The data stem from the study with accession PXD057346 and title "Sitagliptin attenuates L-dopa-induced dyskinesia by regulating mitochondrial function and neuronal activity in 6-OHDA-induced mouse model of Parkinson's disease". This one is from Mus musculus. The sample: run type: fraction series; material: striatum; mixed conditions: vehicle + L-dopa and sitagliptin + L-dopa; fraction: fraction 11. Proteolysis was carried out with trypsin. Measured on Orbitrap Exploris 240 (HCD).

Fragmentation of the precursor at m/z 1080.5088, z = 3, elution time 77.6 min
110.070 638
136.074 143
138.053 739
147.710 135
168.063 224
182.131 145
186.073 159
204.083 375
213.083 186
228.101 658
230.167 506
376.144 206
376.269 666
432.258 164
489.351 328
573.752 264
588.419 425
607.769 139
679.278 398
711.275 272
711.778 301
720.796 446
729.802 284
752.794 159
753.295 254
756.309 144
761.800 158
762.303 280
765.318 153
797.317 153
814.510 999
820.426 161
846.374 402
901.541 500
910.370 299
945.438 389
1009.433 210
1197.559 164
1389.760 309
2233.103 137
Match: (tmt)-M(ox)DETGMVHC(cam)DTAVGTPDYISPEVLK(tmt)
Est. probability: 0.75
Other contenders: (tmt)-MDETGM(ox)VHC(cam)DTAVGTPDYISPEVLK(tmt) (0.15)
The peaks do not settle the modification site.
Neutral mass: 3238.505 Da
Fragment annotation for the leading candidate:
* 814.510 = y5
* 376.269 = y1
* 110.070 = immonium H
* 230.167 = tag ion
* 901.541 = y6
* 588.419 = y3
* 846.374 = b6-CH4SO
* 945.438 = b7-CH4SO
* 489.351 = y2
* 1389.760 = y10
* 711.778 = b10++ M+1
* 910.370 = b6
* 762.303 = b11++ M+1
* 711.275 = b10++
* 573.752 = b8++
* 753.295 = b11-H2O++ M+1
* 1009.433 = b7
* 376.144 = int(PDY)
* 213.083 = int(PD)
* 752.794 = b11-H2O++
* 761.800 = b11++
* 797.317 = b12++
* 136.074 = immonium Y